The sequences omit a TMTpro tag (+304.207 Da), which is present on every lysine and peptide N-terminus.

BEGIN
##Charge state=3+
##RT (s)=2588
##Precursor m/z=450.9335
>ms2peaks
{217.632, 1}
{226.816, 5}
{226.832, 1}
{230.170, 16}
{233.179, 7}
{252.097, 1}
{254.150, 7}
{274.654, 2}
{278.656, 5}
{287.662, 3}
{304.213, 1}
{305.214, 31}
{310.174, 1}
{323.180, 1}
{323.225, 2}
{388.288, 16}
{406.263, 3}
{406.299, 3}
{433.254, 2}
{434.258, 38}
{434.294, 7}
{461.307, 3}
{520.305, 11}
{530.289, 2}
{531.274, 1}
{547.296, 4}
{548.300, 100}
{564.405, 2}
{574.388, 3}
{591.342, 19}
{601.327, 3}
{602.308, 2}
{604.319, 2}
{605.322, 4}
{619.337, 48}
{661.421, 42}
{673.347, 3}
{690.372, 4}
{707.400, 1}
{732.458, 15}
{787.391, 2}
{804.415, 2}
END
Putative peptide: ENAAN(-nh3)IK
Match confidence: 75%
Not ruled out: another sequence or form [25%]
Precursor neutral mass: 1349.779 Da
Ions assigned:
tag ion: 305.214
a1: 406.263
b1: 434.258
y1-NH3: 434.294
a2: 520.305
b2-H2O: 530.289
b2-NH3: 531.274
b2: 548.300
y2: 564.405
a3: 591.342
b3-H2O: 601.327
b3-NH3: 602.308
b3: 619.337
y3: 661.421
b4-NH3: 673.347
b4: 690.372
y4: 732.458
b5: 787.391

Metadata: enzyme=trypsin. These spectra were measured on Orbitrap Fusion Lumos.